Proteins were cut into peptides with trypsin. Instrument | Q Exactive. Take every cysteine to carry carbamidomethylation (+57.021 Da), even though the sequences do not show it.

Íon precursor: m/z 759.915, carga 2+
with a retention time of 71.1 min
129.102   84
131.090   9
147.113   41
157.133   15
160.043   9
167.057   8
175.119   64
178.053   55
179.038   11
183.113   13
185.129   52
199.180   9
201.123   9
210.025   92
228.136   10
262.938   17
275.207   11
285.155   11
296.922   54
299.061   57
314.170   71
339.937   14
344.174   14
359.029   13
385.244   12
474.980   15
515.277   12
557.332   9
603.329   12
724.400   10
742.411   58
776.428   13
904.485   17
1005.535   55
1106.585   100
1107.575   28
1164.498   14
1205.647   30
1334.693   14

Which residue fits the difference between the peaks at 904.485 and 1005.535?
The spacing of 101.050 matches threonine (T), whose residue mass is 101.048.

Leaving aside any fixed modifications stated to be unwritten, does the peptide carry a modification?
Nope.

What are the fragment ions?
147.113 [y1 +K], 275.207 [y2 +K], 776.428 [y6], 904.485 [y7 +Q], 1005.535 [y8 +T], 1106.585 [y9 +T], 1205.647 [y10 +V], 603.329 [y10(2+)], 1334.693 [y11 +E], 185.129 [b2 +LA], 314.170 [b3 +E], 129.102 [y1-H2O], 157.133 [a2]

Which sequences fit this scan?
LAEVTTQMQEIKK - 0.99

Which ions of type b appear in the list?
b2 and b3.